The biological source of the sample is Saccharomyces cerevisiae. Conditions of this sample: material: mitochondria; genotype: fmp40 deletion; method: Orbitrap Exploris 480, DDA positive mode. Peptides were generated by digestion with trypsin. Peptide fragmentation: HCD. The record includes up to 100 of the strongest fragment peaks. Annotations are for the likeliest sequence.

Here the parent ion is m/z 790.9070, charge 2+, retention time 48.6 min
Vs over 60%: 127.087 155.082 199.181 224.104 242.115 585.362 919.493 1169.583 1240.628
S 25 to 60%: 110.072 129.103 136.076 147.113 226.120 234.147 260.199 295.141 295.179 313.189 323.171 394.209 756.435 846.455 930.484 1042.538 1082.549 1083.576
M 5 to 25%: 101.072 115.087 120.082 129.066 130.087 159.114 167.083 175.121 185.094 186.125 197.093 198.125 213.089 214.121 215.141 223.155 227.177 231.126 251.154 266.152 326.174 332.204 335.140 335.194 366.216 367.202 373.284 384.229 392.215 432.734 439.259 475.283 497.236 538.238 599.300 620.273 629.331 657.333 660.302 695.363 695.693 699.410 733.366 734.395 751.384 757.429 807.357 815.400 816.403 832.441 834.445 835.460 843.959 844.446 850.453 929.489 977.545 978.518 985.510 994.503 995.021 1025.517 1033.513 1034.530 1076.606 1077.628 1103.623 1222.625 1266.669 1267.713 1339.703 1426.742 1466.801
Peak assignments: y1 147.11; y2 260.20; y3 373.28; y5 585.36; y6 699.41; y7 756.44; y8 919.49; y9 1082.55; y10 1169.58; y11 1240.63; y12 1339.70; y13 1426.74; b2 155.08; b3 242.12; y1-H2O 129.10; y1-NH3 130.09; y11-H2O 1222.63; b3-H2O 224.10; b4-H2O 323.17; b5-H2O 394.21; b8-H2O 807.36; a2 127.09; a3 214.12; int PS-H2O 167.08; int PS 185.09; int IL-CO 199.18; int PD 213.09; int IL 227.18; int PDI 326.17; int YGN 335.14; int PDIL 439.26; Y immonium 136.08
Proposed peptide: GPSVASYYGNPDILK
Conf.: 0.99
Mods: none; Elemental formula: C72H109N17O23; Mass error: +7.1 ppm; Intensity explained: 54%; Bonds covered: 12 of 14; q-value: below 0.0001; From protein: Small ribosomal subunit protein mS33 (RSM27, P53305); Protein positions: 41-55; Stretches of unproven order: G1-P2, P11-D12